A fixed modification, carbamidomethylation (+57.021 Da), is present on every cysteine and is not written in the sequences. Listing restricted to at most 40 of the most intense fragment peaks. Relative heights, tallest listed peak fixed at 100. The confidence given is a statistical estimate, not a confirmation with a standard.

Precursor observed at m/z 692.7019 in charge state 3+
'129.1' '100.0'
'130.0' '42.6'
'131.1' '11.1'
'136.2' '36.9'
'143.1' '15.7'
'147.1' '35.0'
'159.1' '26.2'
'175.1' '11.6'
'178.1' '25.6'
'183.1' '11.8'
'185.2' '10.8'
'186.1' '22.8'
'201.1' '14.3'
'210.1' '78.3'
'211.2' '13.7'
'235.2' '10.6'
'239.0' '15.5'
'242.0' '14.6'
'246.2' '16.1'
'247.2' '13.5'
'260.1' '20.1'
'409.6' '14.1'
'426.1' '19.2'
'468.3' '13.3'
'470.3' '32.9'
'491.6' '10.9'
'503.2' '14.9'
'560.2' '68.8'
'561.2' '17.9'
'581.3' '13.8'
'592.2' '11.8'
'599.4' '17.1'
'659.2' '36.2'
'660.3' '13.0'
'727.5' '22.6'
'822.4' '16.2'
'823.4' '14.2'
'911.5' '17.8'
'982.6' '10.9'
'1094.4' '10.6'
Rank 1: EGKQ(deam)FSSAEEAALKEPIIK
Confidence: 75%
Next best: nothing close
Observed mass: 2075.084 Da
Fragment annotation:
129.1  y1-H2O
147.1  y1
159.1  a2
260.1  y2
426.1  b4-H2O
470.3  y4
581.3  y5-H2O
599.4  y5
727.5  y6
911.5  y8
982.6  y9
1094.4  b10

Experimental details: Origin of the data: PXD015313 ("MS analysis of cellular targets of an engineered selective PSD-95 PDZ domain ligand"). Sample from Rattus norvegicus. Recorded for this sample: strain: Sprague-Dawley; material: brain lysate pull-down; extract: streptavidin pull-down, in-gel tryptic digest. The enzyme used for digestion was trypsin. Instrument = Orbitrap Fusion Lumos; fragmentation = HCD. The fragment scans are low resolution (about ±0.5 m/z).